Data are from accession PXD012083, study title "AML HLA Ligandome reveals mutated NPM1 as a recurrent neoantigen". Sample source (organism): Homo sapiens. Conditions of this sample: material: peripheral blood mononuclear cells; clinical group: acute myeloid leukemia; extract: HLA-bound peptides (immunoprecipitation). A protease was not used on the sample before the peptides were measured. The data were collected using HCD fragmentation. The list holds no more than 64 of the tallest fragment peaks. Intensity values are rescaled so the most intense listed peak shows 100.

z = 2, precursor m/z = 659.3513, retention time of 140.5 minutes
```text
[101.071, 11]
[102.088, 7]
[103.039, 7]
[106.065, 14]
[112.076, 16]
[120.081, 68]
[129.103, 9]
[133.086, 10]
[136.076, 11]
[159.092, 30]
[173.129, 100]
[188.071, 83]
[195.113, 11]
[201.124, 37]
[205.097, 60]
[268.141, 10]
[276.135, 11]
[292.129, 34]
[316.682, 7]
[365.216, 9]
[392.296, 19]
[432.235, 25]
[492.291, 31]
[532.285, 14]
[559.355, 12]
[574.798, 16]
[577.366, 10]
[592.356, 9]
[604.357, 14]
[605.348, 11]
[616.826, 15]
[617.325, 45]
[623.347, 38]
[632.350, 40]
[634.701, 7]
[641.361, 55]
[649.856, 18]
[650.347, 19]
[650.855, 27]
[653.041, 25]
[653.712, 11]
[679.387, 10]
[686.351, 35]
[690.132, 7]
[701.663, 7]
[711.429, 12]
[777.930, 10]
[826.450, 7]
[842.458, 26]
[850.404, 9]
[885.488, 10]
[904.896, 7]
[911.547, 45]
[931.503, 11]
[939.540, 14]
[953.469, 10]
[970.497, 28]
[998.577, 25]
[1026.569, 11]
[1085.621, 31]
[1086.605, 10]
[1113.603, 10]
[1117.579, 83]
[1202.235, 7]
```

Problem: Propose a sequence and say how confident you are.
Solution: SLFQRPPISSW
Match probability: 99%

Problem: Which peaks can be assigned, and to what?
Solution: 101.07 immonium Q; 120.08 immonium F; 159.09 immonium W; 173.13 a2+; 195.11 int PP; 201.12 b2+; 205.10 y1+; 276.14 int FQ; 292.13 y2+; 316.68 b5++; 432.24 int FQR; 604.36 a5+; 632.35 b5+; 650.35 precursor-H2O++; 650.86 precursor-H2O++ iso1; 686.35 y6+; 826.45 b7+; 842.46 y7+; 911.55 a8+; 939.54 b8+; 953.47 y8-NH3+; 970.50 y8+; 998.58 a9+; 1026.57 b9+; 1113.60 b10+; 1117.58 y9+

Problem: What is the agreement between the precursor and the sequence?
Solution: Referenced to the computed m/z of 659.3511, the error is +0.2 ppm.

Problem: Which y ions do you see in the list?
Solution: y1, y2, y6, y7, y8 and y9.

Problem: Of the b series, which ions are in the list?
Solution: b2, b5, b7, b8, b9 and b10.

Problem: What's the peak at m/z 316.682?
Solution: The peak at m/z 316.682 is b5++: the first 5 residues (SLFQR), charge 2+.